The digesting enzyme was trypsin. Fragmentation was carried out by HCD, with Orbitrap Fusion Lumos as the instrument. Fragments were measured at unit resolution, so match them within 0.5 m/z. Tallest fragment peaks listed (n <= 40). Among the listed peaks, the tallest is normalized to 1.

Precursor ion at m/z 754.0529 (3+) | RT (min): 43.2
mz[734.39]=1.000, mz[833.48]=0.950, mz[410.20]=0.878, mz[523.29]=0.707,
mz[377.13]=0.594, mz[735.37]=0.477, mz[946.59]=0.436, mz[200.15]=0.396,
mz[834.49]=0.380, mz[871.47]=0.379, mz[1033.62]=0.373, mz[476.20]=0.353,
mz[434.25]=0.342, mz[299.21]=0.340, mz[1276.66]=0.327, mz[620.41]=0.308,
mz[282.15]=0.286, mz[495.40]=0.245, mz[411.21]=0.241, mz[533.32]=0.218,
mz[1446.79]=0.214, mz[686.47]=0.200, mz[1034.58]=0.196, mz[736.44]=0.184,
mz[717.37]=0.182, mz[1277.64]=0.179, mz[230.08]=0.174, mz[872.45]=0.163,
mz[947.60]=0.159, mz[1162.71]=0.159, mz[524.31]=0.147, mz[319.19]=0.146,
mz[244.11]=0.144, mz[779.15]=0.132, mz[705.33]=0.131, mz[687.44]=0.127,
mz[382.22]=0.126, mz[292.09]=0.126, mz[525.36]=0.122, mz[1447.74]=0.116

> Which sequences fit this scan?
1) [-17.0265]-QVAQIYQGINESLVNSVDATK | secure

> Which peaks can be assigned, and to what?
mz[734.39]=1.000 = y7, mz[833.48]=0.950 = y8, mz[410.20]=0.878 = b4, mz[523.29]=0.707 = b5,
mz[377.13]=0.594 = unassigned, mz[735.37]=0.477 = y7 isotope, mz[946.59]=0.436 = y9, mz[200.15]=0.396 = unassigned,
mz[834.49]=0.380 = y8 isotope, mz[871.47]=0.379 = b8, mz[1033.62]=0.373 = y10, mz[476.20]=0.353 = unassigned,
mz[434.25]=0.342 = y4, mz[299.21]=0.340 = unassigned, mz[1276.66]=0.327 = y12, mz[620.41]=0.308 = y6,
mz[282.15]=0.286 = b3, mz[495.40]=0.245 = a5, mz[411.21]=0.241 = b4 isotope, mz[533.32]=0.218 = y5,
mz[1446.79]=0.214 = y14, mz[686.47]=0.200 = b6, mz[1034.58]=0.196 = y10 isotope, mz[736.44]=0.184 = unassigned,
mz[717.37]=0.182 = y7-NH3, mz[1277.64]=0.179 = y12 isotope, mz[230.08]=0.174 = y2-H2O, mz[872.45]=0.163 = b8 isotope,
mz[947.60]=0.159 = y9 isotope, mz[1162.71]=0.159 = y11, mz[524.31]=0.147 = b5 isotope, mz[319.19]=0.146 = y3,
mz[244.11]=0.144 = unassigned, mz[779.15]=0.132 = y15-H2O++, mz[705.33]=0.131 = b13-H2O++, mz[687.44]=0.127 = unassigned,
mz[382.22]=0.126 = a4, mz[292.09]=0.126 = unassigned, mz[525.36]=0.122 = unassigned, mz[1447.74]=0.116 = y14 isotope

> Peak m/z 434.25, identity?
Ion: y4. m/z: 434.25. Corresponds to the last 4 residues (DATK), charge 1+.